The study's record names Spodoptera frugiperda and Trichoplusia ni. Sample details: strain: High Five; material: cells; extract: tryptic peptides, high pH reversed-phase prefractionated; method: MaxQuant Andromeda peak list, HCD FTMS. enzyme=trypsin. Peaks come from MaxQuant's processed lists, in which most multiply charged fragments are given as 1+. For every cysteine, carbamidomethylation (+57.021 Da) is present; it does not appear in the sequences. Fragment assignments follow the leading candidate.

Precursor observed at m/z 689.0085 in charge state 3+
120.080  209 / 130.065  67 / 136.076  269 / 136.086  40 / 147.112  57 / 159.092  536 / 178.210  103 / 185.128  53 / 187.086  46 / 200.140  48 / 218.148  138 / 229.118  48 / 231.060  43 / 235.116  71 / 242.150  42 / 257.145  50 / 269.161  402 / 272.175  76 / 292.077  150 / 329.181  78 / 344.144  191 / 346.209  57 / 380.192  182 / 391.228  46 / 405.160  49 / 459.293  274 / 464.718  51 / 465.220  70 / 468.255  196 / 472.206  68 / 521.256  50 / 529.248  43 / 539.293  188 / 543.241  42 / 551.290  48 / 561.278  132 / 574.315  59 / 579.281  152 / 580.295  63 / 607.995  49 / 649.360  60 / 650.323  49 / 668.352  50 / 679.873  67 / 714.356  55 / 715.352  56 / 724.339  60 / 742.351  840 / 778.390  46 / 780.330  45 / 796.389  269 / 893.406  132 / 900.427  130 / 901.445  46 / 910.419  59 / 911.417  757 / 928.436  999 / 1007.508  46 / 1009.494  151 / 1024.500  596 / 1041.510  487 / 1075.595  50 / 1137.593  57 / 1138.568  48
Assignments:
269.16,y2
468.26,y4
539.29,y5
796.39,y7
911.42,y8
1024.50,y9
1137.59,y10
235.12,b2
579.28,b6
742.35,b7
928.44,b8
464.72,b8(2+)
1041.51,b9
521.26,b9(2+)
380.19,y3-NH3
650.32,y6-NH3
778.39,y7-H2O
893.41,y8-H2O
561.28,b6-H2O
724.34,b7-H2O
910.42,b8-H2O
551.29,a6
714.36,a7
900.43,a8
229.12,internal LD
136.08,imm Y
159.09,imm W
Candidates, best first:
1) PHSGSLYWILDEQAAQHL, 0.98
Modifications: none
Molecular formula: C94H137N25O28
Theoretical neutral mass: 2064.0065 Da
Protein match: 6-phosphogluconolactonase (LOC113503107, A0A7E5WIW6)
Location: 216-233